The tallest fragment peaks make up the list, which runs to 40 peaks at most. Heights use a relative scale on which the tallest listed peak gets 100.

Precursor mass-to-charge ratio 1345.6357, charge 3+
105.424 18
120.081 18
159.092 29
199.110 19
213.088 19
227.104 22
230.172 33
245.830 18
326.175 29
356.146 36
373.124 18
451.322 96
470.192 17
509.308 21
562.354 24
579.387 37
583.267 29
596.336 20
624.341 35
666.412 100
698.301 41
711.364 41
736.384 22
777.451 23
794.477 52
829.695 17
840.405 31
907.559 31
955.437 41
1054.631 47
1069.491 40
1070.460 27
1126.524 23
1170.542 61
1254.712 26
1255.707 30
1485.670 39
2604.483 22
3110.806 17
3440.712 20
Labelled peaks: 451.322 = y1+ +K(tmtpro), 579.387 = y2+ +Q, 666.412 = y3+ +S, 794.477 = y4+ +Q, 907.559 = y5+ +L, 1054.631 = y6+ +F, 1254.712 = y8+ +AE, 509.308 = b2+ +(tmtpro)-GF, 596.336 = b3+ +S, 711.364 = b4+ +D, 840.405 = b5+ +E, 955.437 = b6+ +D, 1069.491 = b7+ +N, 1170.542 = b8+ +T, 1485.670 = b10+ +WE, 562.354 = y2-NH3+, 777.451 = y4-NH3+, 199.110 = int EP-CO, 213.088 = int PD, 227.104 = int EP, 326.175 = int PDL, 356.146 = int EPE, 470.192 = int PEEN, 698.301 = int PEENLD, 120.081 = F immonium, 159.092 = W immonium, 1255.707 = y8+ M+1
Match: (tmtpro)-GFSDEDNTWEPEENLDC(cam)PDLIAEFLQSQK(tmtpro)
Conf.: fairly confident
Modifications: a TMTpro tag on the N-terminus, carbamidomethylation on C17 and a TMTpro tag on K29 | Calculated monoisotopic mass: 4033.9025 Da | Intensity explained: 77% | Backbone bonds with an ion: 15 of 28 | Source protein: Chromobox protein homolog 1 (Cbx1, P83917) | Organism: Mus musculus | Observed mass: 4033.885 Da | Residues whose order the peaks leave open: G1-F2, W9-E10, P11-I21, A22-E23

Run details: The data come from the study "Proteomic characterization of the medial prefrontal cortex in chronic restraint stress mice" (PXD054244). Source species: Mus musculus. Chronic restraint stress was used to model depression in mice, and proteins of the medial prefrontal cortex were compared between stressed and control mice by TMT-labelled quantitative proteomics. Differential proteins were analysed for functional enrichment, pointing to synaptic function, autophagy and Wnt2b/beta-catenin signalling. Sample conditions: material: medial prefrontal cortex. The sample was digested using trypsin. Spectra from Orbitrap Fusion Lumos.